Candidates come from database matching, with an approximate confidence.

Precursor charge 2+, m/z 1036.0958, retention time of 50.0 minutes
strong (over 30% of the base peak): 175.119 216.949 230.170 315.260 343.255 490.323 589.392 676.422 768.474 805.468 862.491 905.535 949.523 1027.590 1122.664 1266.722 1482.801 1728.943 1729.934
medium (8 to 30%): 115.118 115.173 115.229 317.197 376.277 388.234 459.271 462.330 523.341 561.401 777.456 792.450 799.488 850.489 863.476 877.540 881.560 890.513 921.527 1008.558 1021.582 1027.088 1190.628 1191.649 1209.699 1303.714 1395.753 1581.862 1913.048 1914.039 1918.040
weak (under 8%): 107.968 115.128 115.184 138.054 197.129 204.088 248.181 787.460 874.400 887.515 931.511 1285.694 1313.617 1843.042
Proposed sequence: [+229.1629]-LFVSEGSPGSLPVLAAAAR (0.99)
Mods: a TMT 6/10/11-plex tag on the N-terminus
Calculated mass: 2070.1676 Da
Intensity explained: 75%
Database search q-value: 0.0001
Protein: Methionine--tRNA ligase, cytoplasmic (Mars1, D3Z941)
Location: 3-21
Protein's organism: Rattus norvegicus
Measured neutral mass: 2070.177 Da
Residues the ladder does not order: P8-S10, P12-L14
Peak assignments:
y1+	175.119
int(PV)	197.129
intact tag	230.170
a1+	315.260
y3+	317.197
b1+	343.255
y4+	388.234
y5+	459.271
a2+	462.330
b2+	490.323
a3+	561.401
b3+	589.392
b4+	676.422
y8+	768.474
b5-H2O+	787.460
b5+	805.468
b6+	862.491
y9+	881.560
a7+	921.527
b7-H2O+	931.511
b7+	949.523
parent-H2O++	1027.088
parent-NH3++	1027.590
y12+	1122.664
b10+	1190.628
y13+	1209.699
y14+	1266.722
b11-H2O+	1285.694
b11+	1303.714
y15+	1395.753
y16+	1482.801
y17+	1581.862
y18+	1728.943
y18+ isotope	1729.934

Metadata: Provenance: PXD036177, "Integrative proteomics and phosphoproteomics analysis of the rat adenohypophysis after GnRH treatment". The origin of the sample is Rattus norvegicus. Experimental condition: material: adenohypophysis; multiplexed conditions: negative control and GnRH (gonadorelin) treated. For digestion, trypsin was used. Recorded with HCD fragmentation (instrument: Q Exactive HF).